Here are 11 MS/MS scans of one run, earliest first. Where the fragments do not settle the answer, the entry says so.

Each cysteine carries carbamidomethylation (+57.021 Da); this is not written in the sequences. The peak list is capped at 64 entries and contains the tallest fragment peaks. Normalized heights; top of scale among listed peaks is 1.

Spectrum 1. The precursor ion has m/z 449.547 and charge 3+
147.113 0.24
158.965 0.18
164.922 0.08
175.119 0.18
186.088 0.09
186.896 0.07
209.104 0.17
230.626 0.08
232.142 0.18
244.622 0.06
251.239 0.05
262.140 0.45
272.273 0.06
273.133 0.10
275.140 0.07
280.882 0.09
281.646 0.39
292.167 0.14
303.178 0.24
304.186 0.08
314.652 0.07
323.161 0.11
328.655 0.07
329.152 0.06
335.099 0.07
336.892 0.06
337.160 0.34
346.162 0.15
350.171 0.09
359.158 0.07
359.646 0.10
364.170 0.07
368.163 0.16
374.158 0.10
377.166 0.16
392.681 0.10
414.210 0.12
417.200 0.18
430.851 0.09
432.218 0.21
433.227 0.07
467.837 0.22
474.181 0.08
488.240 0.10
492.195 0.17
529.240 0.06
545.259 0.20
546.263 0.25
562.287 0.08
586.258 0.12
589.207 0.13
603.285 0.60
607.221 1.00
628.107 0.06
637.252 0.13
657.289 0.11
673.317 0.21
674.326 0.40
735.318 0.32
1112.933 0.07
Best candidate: AHHAAGQAGNEAGR
Assignment confidence: 99%
Runners-up: none
Elemental formula: C53H83N23O19; Calculated monoisotopic mass: 1345.6236 Da; Measured neutral mass: 1345.619 Da; Cleavage: one end was not made by the enzyme
Fragment annotation:
175.119	y1
232.142	y2
303.178	y3
432.218	y4
546.263	y5
603.285	y6
674.326	y7
209.104	b2
346.162	b3
417.200	b4
488.240	b5
244.622	b5++
545.259	b6
273.133	b6++
673.317	b7
337.160	b7++
414.210	y4-H2O
529.240	y5-NH3
586.258	y6-NH3
657.289	y7-NH3
329.152	y7-NH3++
364.170	b8-NH3++
392.681	b9-NH3++
186.088	internal-GQ

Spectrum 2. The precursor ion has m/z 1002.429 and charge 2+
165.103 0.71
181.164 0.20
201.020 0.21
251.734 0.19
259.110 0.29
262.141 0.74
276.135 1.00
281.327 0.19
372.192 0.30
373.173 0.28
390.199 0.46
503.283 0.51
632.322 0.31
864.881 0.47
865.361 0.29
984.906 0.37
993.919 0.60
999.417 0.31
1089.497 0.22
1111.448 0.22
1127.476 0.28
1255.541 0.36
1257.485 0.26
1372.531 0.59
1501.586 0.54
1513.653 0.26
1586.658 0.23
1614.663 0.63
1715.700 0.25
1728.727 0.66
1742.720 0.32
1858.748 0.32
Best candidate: FQSEEQQQTEDELQDK and a sodium ion in place of a proton (+21.982 Da), position not fixed by the fragments
Assignment confidence: 90%
Runners-up: none
Measured neutral mass: 2002.843 Da
Fragment annotation:
262.141	y2
390.199	y3
503.283	y4
632.322	y5
999.417	y8
1127.476	y9
1255.541	y10
1728.727	y14
276.135	b2
1257.485	b10
1372.531	b11
1501.586	b12
1614.663	b13
1742.720	b14
372.192	y3-H2O
373.173	y3-NH3
259.110	b2-NH3
1586.658	a13
993.919	precursor-NH3++

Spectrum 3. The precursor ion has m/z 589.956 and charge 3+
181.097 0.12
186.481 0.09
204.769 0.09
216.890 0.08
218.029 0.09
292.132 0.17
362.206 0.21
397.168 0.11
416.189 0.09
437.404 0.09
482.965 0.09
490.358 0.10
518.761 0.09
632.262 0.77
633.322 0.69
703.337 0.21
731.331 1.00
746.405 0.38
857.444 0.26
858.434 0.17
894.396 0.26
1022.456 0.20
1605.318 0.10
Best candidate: RSGDSEVYQLGDVSQK
Assignment confidence: 90%
Runners-up: none
Elemental formula: C73H118N22O29; Calculated monoisotopic mass: 1766.8435 Da; Measured neutral mass: 1766.846 Da; Cleavage: one end was not made by the enzyme
Fragment annotation:
362.206	y3
633.322	y6
746.405	y7
416.189	b4
632.262	b6
731.331	b7
894.396	b8
1022.456	b9
857.444	y8-NH3
703.337	a7
292.132	internal-YQ

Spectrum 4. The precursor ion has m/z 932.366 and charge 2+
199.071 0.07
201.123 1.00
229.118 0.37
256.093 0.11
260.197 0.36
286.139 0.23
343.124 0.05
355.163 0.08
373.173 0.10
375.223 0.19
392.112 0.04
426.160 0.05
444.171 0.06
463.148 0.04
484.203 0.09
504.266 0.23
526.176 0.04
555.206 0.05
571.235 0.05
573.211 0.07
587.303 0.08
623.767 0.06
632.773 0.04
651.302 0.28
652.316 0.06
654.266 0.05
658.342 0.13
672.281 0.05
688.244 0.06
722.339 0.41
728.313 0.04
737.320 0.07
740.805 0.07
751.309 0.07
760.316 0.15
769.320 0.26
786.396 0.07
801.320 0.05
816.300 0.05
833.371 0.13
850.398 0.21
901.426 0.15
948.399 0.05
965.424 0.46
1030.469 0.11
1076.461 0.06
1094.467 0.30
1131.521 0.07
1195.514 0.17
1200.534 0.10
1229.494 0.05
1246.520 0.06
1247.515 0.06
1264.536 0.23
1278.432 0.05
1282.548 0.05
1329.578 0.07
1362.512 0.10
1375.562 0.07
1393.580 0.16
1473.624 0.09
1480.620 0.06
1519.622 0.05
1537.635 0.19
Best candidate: DIGSES(+79.97)TEDQAM(+15.99)EDIK
Assignment confidence: 98%
Runners-up: none
Elemental formula: C70H115N18O37PS; Calculated monoisotopic mass: 1862.7129 Da; Measured neutral mass: 1862.717 Da
Fragment annotation:
260.197	y2
375.223	y3
504.266	y4
651.302	y5
722.339	y6
850.398	y7
965.424	y8
1094.467	y9
1195.514	y10
1362.512	y11
229.118	b2
286.139	b3
373.173	b4
587.303	y5-CH4SO
658.342	y6-CH4SO
786.396	y7-CH4SO
833.371	y7-NH3
901.426	y8-CH4SO
948.399	y8-NH3
1030.469	y9-CH4SO
1076.461	y9-H2O
1131.521	y10-CH4SO
1264.536	y11-H3PO4
632.773	y11-H3PO4++
1393.580	y12-H3PO4
1480.620	y13-H3PO4
740.805	y13-H3PO4++
1537.635	y14-H3PO4
769.320	y14-H3PO4++
355.163	b4-H2O
484.203	b5-H2O
571.235	b6-H3PO4
672.281	b7-H3PO4
801.320	b8-H3PO4
201.123	a2
392.112	internal-M(+15.99)ED
444.171	internal-EDQA
463.148	internal-AM(+15.99)ED

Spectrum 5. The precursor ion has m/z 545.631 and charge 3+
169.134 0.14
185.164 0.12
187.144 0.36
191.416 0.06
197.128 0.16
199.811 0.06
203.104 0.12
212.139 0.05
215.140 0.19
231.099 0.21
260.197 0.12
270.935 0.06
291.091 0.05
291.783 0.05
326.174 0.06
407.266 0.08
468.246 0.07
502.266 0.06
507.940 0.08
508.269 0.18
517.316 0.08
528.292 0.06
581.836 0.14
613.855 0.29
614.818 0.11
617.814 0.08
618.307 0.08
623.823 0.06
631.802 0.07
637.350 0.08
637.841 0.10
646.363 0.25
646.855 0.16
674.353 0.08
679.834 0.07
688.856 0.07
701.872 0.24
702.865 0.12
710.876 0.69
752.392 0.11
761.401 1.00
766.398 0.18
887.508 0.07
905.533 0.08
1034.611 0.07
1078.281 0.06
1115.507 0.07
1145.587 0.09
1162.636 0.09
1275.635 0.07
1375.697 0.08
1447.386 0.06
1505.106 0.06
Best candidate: LTEEEKNRLN(+0.98)FLK
Assignment confidence: 55%
Runners-up: LTEEEKN(+0.98)RLNFLK (confidence 45%)
Measured neutral mass: 1633.871 Da
Fragment annotation for the first candidate:
260.197	y2
407.266	y3
905.533	y7
517.316	y8++
1162.636	y9
581.836	y9++
646.363	y10++
710.876	y11++
761.401	y12++
507.940	y12+++
215.140	b2
614.818	b10++
1375.697	b11
637.350	y10-H2O++
637.841	y10-NH3++
701.872	y11-H2O++
752.392	y12-H2O++
197.128	b2-H2O
326.174	b3-H2O
679.834	b11-NH3++
187.144	a2
203.104	internal-TE-CO
231.099	internal-TE
528.292	internal-EKNR

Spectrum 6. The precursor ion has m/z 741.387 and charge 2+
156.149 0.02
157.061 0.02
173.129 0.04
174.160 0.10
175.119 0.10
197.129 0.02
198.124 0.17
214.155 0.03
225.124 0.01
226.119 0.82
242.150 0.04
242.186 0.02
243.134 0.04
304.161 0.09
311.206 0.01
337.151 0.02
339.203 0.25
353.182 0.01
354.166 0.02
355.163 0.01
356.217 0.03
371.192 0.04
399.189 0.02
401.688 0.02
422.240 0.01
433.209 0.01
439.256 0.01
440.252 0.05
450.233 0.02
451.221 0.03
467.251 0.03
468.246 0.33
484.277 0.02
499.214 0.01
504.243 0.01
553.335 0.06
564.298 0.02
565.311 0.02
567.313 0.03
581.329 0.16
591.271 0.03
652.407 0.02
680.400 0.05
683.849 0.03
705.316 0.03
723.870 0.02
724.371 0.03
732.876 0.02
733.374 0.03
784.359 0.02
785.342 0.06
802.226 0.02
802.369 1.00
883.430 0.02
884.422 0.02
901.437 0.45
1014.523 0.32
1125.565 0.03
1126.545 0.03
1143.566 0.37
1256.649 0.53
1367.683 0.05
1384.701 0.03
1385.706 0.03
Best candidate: PQLEIVPNSAEER
Assignment confidence: 99%
Runners-up: none
Elemental formula: C63H104N18O23; Calculated monoisotopic mass: 1480.7522 Da; Measured neutral mass: 1480.759 Da; Cleavage: one end was not made by the enzyme
Fragment annotation:
175.119	y1
304.161	y2
433.209	y3
504.243	y4
591.271	y5
705.316	y6
802.369	y7
401.688	y7++
901.437	y8
451.221	y8++
1014.523	y9
1143.566	y10
1256.649	y11
1384.701	y12
226.119	b2
339.203	b3
468.246	b4
581.329	b5
680.400	b6
784.359	y7-H2O
785.342	y7-NH3
883.430	y8-H2O
1126.545	y10-NH3
1367.683	y12-NH3
683.849	y12-H2O++
450.233	b4-H2O
564.298	b5-NH3
198.124	a2
311.206	a3
440.252	a4
553.335	a5
652.407	a6
732.876	precursor-NH3++
197.129	internal-VP
214.155	internal-QL-CO
225.124	internal-LE-H2O
242.150	internal-QL
243.134	internal-LE
353.182	internal-QLE-H2O
356.217	internal-LEI
371.192	internal-QLE
439.256	internal-EIVP
484.277	internal-QLEI
499.214	internal-PNSAE
733.374	precursor-NH3++ isotope
1385.706	y12 isotope

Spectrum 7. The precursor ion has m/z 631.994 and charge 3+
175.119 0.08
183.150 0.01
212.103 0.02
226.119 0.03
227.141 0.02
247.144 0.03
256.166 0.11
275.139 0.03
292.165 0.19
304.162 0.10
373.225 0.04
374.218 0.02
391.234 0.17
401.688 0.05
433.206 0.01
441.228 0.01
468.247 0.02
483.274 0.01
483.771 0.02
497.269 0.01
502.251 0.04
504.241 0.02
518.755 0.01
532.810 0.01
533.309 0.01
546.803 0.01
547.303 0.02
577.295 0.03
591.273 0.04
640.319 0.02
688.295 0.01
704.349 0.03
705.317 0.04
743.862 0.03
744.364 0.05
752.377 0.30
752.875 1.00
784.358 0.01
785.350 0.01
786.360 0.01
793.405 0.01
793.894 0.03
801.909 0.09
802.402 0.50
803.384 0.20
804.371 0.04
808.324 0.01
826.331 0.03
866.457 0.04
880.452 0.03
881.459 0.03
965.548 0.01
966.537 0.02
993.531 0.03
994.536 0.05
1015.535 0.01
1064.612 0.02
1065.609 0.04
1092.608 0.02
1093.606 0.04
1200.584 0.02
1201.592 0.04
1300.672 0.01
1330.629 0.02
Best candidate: YKVPQLEIVPNSAEER with a sodium ion in place of a proton (+21.982 Da) (unlocalised)
Assignment confidence: 90%
Runners-up: none
Measured neutral mass: 1892.960 Da
Fragment annotation:
175.119	y1
304.162	y2
433.206	y3
504.241	y4
591.273	y5
705.317	y6
401.688	y7++
752.377	y13++
801.909	y14++
292.165	b2
391.234	b3
880.452	b7
993.531	b8
497.269	b8++
1092.608	b9
546.803	b9++
688.295	y6-NH3
784.358	y7-H2O
743.862	y13-NH3++
275.139	b2-NH3
373.225	b3-H2O
965.548	a8
1064.612	a9
744.364	y13-NH3++ isotope

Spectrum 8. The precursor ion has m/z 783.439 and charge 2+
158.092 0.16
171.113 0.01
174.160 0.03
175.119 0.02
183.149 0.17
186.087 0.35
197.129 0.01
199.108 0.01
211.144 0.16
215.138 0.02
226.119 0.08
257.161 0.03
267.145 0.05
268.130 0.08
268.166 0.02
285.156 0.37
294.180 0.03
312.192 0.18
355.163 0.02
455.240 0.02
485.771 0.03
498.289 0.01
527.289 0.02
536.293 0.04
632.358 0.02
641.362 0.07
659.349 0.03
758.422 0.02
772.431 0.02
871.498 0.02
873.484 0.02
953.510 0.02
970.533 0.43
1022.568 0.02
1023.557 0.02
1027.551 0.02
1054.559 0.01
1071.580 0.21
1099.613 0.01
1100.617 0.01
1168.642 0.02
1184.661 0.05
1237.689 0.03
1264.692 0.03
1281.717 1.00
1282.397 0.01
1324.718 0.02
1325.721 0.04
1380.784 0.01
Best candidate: NAVPITPTLNREQL
Assignment confidence: 99%
Runners-up: none
Elemental formula: C68H116N20O22; Calculated monoisotopic mass: 1564.8573 Da; Measured neutral mass: 1564.863 Da; Cleavage: one end was not made by the enzyme
Fragment annotation:
659.349	y5
772.431	y6
873.484	y7
970.533	y8
485.771	y8++
1071.580	y9
536.293	y9++
1184.661	y10
1281.717	y11
641.362	y11++
1380.784	y12
186.087	b2
285.156	b3
527.289	y4-H2O
953.510	y8-NH3
1054.559	y9-NH3
1264.692	y11-NH3
632.358	y11-H2O++
267.145	b3-H2O
268.130	b3-NH3
158.092	a2
257.161	a3
171.113	internal-AV
183.149	internal-PI-CO
197.129	internal-VP
199.108	internal-TP
211.144	internal-PI
215.138	internal-IT
268.166	internal-AVP
294.180	internal-PIT-H2O
312.192	internal-PIT

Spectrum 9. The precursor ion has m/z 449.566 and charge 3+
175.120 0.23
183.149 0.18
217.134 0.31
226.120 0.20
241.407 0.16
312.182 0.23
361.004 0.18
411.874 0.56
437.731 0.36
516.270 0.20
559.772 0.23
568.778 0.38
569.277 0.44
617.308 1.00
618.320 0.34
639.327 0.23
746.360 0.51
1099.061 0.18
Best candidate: LPFDKETGFHR
Assignment confidence: 99%
Runners-up: none
Elemental formula: C62H91N17O17; Calculated monoisotopic mass: 1345.6779 Da; Measured neutral mass: 1345.676 Da; Cleavage: one end was not made by the enzyme
Fragment annotation:
175.120	y1
312.182	y2
516.270	y4
746.360	y6
437.731	y7++
568.778	y9++
411.874	y10+++
559.772	y9-H2O++
183.149	a2
569.277	y9++ isotope

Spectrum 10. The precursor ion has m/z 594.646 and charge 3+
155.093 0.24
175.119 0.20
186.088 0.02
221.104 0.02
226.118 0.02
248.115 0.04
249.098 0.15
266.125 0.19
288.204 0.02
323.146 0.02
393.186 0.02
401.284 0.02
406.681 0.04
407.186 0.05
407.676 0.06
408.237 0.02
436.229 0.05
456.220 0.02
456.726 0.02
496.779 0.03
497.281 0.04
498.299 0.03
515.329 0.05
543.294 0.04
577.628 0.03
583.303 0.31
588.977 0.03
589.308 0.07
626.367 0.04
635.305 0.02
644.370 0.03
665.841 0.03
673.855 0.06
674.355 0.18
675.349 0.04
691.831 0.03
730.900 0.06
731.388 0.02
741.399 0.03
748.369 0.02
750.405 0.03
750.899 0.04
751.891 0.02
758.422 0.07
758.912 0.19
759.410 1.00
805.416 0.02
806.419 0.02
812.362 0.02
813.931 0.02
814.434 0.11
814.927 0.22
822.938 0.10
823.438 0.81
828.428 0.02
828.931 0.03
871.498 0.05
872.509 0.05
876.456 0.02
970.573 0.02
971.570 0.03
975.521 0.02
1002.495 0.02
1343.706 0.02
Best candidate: HQGLPQEVLNENLLR and a sodium ion in place of a proton (+21.982 Da), position not fixed by the fragments
Assignment confidence: 90%
Runners-up: none
Measured neutral mass: 1780.916 Da
Fragment annotation:
175.119	y1
288.204	y2
401.284	y3
515.329	y4
644.370	y5
758.422	y6
871.498	y7
970.573	y8
673.855	y11++
758.912	y13++
822.938	y14++
266.125	b2
323.146	b3
436.229	b4
812.362	b7
406.681	b7++
456.220	b8++
498.299	y4-NH3
626.367	y5-H2O
741.399	y6-NH3
750.405	y13-NH3++
813.931	y14-H2O++
814.434	y14-NH3++
248.115	b2-H2O
249.098	b2-NH3
408.237	a4
588.977	precursor-NH3+++
872.509	y7 isotope

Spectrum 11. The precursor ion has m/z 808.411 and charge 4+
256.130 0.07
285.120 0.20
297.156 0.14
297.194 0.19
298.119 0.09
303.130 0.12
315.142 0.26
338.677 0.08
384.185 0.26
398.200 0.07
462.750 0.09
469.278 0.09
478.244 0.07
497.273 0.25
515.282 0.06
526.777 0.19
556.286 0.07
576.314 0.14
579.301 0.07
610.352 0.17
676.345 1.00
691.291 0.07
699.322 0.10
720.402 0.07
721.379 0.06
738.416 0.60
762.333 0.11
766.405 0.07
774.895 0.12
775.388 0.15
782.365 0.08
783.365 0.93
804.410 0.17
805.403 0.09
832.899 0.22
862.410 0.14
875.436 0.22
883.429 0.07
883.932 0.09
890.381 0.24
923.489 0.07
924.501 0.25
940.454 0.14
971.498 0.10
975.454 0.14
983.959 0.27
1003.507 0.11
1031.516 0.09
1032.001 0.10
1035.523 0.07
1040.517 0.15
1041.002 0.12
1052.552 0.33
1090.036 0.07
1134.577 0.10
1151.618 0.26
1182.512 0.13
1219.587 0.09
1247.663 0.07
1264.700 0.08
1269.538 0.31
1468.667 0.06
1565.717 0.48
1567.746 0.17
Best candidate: SPAQILQWQVLSNTVP(+15.99)AKSCQAQPTTMAR with an M+3 precursor
Assignment confidence: 90%
Runners-up: none
Elemental formula: C138H227N41O44S2; Calculated monoisotopic mass: 3226.6227 Da; Measured neutral mass: 3229.615 Da (M+3 peak)
Fragment annotation:
478.244	y4
579.301	y5
676.345	y6
338.677	y6++
804.410	y7
875.436	y8
1003.507	y9
256.130	b3
384.185	b4
497.273	b5
610.352	b6
738.416	b7
924.501	b8
1052.552	b9
1151.618	b10
1264.700	b11
720.402	b7-H2O
721.379	b7-NH3
1035.523	b9-NH3
1134.577	b10-NH3
1247.663	b11-NH3
469.278	a5
285.120	internal-SNT-H2O
297.156	internal-PAQ
303.130	internal-SNT
556.286	internal-LQWQ

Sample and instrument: The specimen is from Homo sapiens. Immunoprecipitates digested by SP3 on magnetic beads with trypsin, then SCX desalting. Label-free nanoLC on a C18 column with a 130 min gradient, run on an Orbitrap Exploris 480 with DDA and HCD fragmentation. Proteolytic enzyme: trypsin. Fragmentation by HCD; spectra measured on Orbitrap Exploris 480.